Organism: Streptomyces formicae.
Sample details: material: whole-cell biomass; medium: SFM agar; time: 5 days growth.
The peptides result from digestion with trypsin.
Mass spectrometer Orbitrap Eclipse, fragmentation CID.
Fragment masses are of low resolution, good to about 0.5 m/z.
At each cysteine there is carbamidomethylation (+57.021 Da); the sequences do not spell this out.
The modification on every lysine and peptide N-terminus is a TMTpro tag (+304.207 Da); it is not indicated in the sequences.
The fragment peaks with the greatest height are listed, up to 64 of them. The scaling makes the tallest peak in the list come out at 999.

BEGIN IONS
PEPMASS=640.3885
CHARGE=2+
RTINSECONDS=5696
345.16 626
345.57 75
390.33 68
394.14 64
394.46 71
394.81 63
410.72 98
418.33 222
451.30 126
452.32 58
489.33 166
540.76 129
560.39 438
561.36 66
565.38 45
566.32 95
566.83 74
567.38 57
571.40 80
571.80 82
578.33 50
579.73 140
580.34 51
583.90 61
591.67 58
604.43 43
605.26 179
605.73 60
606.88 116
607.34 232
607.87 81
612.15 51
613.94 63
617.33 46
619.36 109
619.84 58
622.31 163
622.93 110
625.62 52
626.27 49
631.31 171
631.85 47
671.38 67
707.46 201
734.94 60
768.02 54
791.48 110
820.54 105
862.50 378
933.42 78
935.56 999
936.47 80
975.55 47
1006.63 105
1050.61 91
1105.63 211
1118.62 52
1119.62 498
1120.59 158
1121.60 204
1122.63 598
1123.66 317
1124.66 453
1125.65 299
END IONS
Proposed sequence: LAAFLDAVR
Confidence: firm
Other possibilities: none
Formula: C53[13C]7H99N13[15N]2O15
Calculated mass: 1278.7621 Da
Error: +0.3 ppm
Intensity explained: 40%
Bond coverage: 8 of 8
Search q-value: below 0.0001
Precursor neutral mass: 1278.762 Da
Stretches of unproven order: none
Peak assignments: 345.16 y3; 390.33 a1; 418.33 b1; 489.33 b2; 560.39 b3; 561.36 b3+i; 631.31 parent-H2O(2+); 707.46 b4; 791.48 y7; 820.54 b5; 862.50 y8; 935.56 b6; 936.47 b6+i; 1006.63 b7; 1105.63 b8